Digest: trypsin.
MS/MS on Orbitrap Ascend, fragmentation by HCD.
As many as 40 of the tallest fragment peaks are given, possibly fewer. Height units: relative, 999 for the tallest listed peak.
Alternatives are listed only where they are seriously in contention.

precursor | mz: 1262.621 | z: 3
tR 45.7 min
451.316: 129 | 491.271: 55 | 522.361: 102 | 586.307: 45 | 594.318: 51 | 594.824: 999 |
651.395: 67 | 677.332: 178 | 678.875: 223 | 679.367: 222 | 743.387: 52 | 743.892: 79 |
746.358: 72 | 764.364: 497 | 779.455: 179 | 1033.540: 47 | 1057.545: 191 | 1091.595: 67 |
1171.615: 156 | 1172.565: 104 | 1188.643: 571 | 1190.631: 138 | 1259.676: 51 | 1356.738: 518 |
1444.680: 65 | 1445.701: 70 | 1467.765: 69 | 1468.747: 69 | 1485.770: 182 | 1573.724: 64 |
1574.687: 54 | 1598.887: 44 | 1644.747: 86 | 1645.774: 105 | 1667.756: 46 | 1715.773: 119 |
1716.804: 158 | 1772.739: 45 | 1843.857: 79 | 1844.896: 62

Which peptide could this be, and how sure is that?
[TMTpro]-GEGESPPVNGTDEAAGATGDAIEPAPPSQGAEAK[TMTpro], probability 99%

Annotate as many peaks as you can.
451.316 y1, 491.271 b2, 522.361 y2, 586.307 y9-NH3 2+, 594.824 y9 2+, 651.395 y3, 677.332 b4, 678.875 y11 2+, 743.387 y12 2+, 743.892 y12 2+ M+1, 746.358 b5-H2O, 764.364 b5, 779.455 y5, 1057.545 b8, 1091.595 y8, 1171.615 y22 2+, 1188.643 y9, 1259.676 y10, 1356.738 y11, 1444.680 b12, 1467.765 y12-H2O, 1468.747 y12-NH3, 1485.770 y12, 1573.724 b13, 1598.887 y13, 1644.747 b14, 1715.773 b15, 1843.857 b17

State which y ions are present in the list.
y1, y2, y3, y5, y8, y9, y10, y11, y12, y13 and y22.

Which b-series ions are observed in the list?
b2, b4, b5, b8, b12, b13, b14, b15 and b17.

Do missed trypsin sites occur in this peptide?
None were missed.

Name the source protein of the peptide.
MARCKS-related protein (MARCKSL1, P49006, Homo sapiens), residues 44 to 77.